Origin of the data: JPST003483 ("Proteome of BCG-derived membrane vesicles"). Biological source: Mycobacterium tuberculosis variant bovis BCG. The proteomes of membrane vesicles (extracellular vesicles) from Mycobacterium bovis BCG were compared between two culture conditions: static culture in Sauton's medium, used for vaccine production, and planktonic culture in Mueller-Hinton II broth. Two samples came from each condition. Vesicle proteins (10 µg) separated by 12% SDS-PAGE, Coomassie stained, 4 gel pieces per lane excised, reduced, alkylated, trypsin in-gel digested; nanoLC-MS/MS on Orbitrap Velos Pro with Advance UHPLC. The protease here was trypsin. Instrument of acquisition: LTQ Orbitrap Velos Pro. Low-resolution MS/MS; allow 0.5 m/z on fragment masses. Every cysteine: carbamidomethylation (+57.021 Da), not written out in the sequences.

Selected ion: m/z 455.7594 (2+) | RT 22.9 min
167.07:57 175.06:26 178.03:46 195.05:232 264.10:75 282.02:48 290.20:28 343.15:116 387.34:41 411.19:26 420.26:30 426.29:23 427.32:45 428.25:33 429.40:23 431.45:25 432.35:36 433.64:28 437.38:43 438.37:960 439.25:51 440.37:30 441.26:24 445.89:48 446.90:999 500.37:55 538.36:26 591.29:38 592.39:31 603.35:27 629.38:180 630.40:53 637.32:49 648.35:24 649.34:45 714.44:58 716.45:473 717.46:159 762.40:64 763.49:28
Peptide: GHSEIIVR
Estimated confidence: 0.99
Runners-up: none
Modified residues: none
Formula: C39H67N13O12
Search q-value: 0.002
From protein: FHA domain-containing protein FhaA (fhaA, P71590)
Order not shown by the fragments: G1-H2
What each peak is: 175.06 = y1, 387.34 = y3, 500.37 = y4, 629.38 = y5, 716.45 = y6, 195.05 = b2, 282.02 = b3, 411.19 = b4, 637.32 = b6, 264.10 = b3-18, 167.07 = a2, 446.90 = precursor-18^2+, 630.40 = y5 isotope, 717.46 = y6 isotope